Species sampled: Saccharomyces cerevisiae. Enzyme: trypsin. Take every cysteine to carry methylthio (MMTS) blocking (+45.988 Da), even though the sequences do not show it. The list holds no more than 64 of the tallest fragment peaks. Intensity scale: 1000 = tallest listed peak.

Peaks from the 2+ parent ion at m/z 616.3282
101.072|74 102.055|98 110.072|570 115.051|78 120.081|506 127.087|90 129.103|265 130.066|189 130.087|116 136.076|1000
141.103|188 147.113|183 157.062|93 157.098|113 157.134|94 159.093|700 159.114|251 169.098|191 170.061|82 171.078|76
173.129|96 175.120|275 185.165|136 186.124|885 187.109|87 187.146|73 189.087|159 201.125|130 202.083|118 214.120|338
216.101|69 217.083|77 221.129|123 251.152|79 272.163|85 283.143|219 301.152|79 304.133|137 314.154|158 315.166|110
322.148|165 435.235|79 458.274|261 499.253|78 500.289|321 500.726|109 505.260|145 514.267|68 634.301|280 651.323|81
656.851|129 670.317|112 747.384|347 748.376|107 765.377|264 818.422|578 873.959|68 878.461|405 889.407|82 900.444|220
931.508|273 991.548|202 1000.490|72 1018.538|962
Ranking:
#1 NVSLAIEMAQR - 99%
Mods: none | Molecular formula: C51H90N16O17S | Explained intensity: 34% | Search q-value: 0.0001 | Taxon: Saccharomyces cerevisiae
Annotation: 1018.538: y9, 186.124: a2, 818.422: y7, 747.384: y6, 214.120: b2, 634.301: y5, 175.120: y1, 931.508: y8, 283.143: b3-H2O, 505.260: y4, 102.055: imm E, 272.163: int(SLA), 301.152: b3, 101.072: imm Q